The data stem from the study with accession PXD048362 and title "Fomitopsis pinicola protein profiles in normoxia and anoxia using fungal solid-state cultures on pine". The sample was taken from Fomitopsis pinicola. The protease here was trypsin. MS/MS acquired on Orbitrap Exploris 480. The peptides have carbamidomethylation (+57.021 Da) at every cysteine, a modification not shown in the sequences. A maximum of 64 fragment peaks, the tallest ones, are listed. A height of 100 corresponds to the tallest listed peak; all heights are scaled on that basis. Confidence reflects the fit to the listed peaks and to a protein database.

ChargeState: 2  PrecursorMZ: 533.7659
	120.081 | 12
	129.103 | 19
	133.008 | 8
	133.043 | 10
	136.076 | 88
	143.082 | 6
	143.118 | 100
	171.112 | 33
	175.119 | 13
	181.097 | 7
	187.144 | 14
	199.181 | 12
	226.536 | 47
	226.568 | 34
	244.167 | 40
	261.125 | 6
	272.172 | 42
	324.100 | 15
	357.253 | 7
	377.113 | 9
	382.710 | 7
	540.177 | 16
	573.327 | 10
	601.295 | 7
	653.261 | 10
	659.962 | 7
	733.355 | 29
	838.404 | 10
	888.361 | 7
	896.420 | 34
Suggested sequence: AVYCTDIPK (confidence 75%); else AVYCTDLPK (confidence 25%)
Precursor neutral mass: 1065.517 Da
Assignments (best match): 143.118: a2, 136.076: Imm-Y, 244.167: y2, 896.420: y7, 171.112: b2, 733.355: y6, 129.103: y1-H2O, 540.177: internal YCTD, 324.100: internal YC, 573.327: y5, 133.043: Imm-C(cam), 377.113: internal CTD, 357.253: y3